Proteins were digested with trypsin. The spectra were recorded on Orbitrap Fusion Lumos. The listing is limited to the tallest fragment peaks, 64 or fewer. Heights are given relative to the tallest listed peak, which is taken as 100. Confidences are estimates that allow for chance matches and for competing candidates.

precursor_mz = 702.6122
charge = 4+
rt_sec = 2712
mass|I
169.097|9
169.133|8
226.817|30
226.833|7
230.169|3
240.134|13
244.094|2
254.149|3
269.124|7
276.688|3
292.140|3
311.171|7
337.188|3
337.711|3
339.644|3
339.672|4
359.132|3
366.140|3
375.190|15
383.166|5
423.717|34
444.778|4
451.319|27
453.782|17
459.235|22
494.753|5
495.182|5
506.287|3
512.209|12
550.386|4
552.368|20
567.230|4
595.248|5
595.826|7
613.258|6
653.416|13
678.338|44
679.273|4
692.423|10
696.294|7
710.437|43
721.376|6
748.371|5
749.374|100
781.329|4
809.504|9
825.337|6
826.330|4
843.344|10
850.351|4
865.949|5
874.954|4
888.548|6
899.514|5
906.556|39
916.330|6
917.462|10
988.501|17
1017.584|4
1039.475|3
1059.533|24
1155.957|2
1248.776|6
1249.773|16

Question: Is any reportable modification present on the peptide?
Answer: Yes. To be listed: a TMTpro tag on the N-terminus and a TMTpro tag on K23.

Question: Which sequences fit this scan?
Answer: [TMTpro]-NSGDAPAAAPGNNETTEPVGTTK[TMTpro]
Confidence: 0.99
Competing matches: -

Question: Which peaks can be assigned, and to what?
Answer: b5 749.37, b4 678.34, y4 710.44, y6 906.56, y1 451.32, b9 1059.53, y2 552.37, y6^2 453.78, b8 988.50, y3 653.42, internal APA 240.13, internal PGNNE 512.21, y4-18 692.42, b7 917.46, internal AP 169.10, y5 809.50, internal PGN 269.12, internal APAA 311.17, a5 721.38, y6-18 888.55, internal PGNNET 613.26, y14-18^2 865.95, internal PGNN 383.17, y6-18^2 444.78, y14^2 874.95, y7-18 1017.58, b2 506.29, internal PVG 254.15, y2^2 276.69, internal NE 244.09